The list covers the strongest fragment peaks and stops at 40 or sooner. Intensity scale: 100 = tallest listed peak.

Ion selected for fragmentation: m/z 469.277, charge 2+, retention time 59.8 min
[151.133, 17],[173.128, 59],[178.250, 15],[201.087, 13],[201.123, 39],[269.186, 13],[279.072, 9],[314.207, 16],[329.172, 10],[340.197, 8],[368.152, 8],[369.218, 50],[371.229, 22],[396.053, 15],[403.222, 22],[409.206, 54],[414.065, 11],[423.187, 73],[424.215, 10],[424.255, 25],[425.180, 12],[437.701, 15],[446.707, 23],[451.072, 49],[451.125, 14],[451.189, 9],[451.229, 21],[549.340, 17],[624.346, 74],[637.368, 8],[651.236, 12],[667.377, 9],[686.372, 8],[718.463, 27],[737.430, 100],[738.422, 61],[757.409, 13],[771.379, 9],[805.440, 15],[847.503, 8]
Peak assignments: 737.430 y7, 624.346 y6, 173.128 a2, 369.218 y7^2, 201.123 b2, 371.229 b4, 314.207 b3, 340.197 y3
Possible sequences:
* SLIGNLHLA | 0.99
Modifications: none
Chemical formula: C42H72N12O12
Explained intensity: 37%
Backbone bonds with an ion: 4 of 8
Source protein: RNA polymerase-associated protein CTR9 homolog (CTR9, Q6PD62)
Organism: Homo sapiens
Observed mass: 936.539 Da

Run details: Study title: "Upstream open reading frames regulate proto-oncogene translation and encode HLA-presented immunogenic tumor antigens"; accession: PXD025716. Taxonomy: Homo sapiens. Sample details: material: CD34-enriched hematopoietic progenitor cells from mobilized blood; clinical group: benign (no hematological malignancy); extract: HLA class I peptides (W6/32 immunoaffinity); method: nano-LC-MS/MS, Orbitrap Fusion Lumos, CID, positive. The peptides went into the measurement without being digested by a protease. Ions fragmented via CID.